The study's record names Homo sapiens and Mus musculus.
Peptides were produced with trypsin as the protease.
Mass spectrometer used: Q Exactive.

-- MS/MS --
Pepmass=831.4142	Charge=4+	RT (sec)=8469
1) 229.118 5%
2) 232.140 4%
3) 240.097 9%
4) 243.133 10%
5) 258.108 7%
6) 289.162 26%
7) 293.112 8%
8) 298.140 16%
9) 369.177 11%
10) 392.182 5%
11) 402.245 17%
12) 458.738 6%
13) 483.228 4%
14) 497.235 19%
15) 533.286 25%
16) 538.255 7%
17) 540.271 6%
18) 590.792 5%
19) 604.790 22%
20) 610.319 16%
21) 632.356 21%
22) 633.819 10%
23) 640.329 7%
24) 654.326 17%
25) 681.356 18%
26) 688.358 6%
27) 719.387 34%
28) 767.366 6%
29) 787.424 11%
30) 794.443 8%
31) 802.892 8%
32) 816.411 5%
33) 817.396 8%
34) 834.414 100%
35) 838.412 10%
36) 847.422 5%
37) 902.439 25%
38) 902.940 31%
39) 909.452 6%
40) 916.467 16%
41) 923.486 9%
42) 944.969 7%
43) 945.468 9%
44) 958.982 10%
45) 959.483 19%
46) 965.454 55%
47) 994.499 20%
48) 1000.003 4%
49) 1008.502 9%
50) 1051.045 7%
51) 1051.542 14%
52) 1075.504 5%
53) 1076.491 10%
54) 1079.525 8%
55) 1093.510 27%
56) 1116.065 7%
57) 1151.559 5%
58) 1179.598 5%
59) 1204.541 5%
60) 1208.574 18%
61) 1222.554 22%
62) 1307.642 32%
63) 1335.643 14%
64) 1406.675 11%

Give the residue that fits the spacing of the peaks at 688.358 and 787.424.
Measured gap 99.066 versus residue mass 99.068: a match to valine (V).

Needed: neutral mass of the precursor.
3321.628 Da, i.e. (m/z − 1.00728) × 4.

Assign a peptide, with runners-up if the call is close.
1) HKGFAFVEYEVPEAAQLALEQMN(+0.98)SVMLGGR: high, 99%

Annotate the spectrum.
y8 834.414; y9 965.454; y7 719.387; b11 1307.642; b16^2+i 902.940; y10 1093.510; y3 289.162; b16^2 902.439; y5 533.286; y11 1222.554; b10^2 604.790; y6 632.356; b18^2 994.499; PEAAQ internal 497.235; b17^2+i 959.483; b10 1208.574; y4 402.245; b11^2 654.326; PEAAQL internal 610.319; b8 916.467; PEA internal 298.140; y12 1335.643; a9 1051.542; y13 1406.675; b7 787.424; PEAA internal 369.177; b17^2 958.982; y10-NH3 1076.491; b15^2 838.412; LE internal 243.133; EQ-H2O internal 240.097; y19^2 1008.502; b14^2 802.892; EY internal 293.112; b9 1079.525; y10-H2O^2 538.255; b19^2 1051.045; EQ internal 258.108; b6 688.358; b9^2 540.271; b8^2 458.738; b13^2 767.366; y8-H2O 816.411; VE internal 229.118; y10-H2O 1075.504; b21^2 1179.598; y11-H2O 1204.541; VEY internal 392.182; y2 232.140; y9^2 483.228

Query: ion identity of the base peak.
At m/z 834.414: y8, corresponding to the last 8 residues (NSVMLGGR), charge 1+.

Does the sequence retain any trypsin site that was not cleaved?
No cut occurred after K2, so the count is 1.

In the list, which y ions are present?
y2, y3, y4, y5, y6, y7, y8, y9, y10, y11, y12, y13 and y19.

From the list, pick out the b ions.
b6, b7, b8, b9, b10, b11, b13, b14, b15, b16, b17, b18, b19 and b21.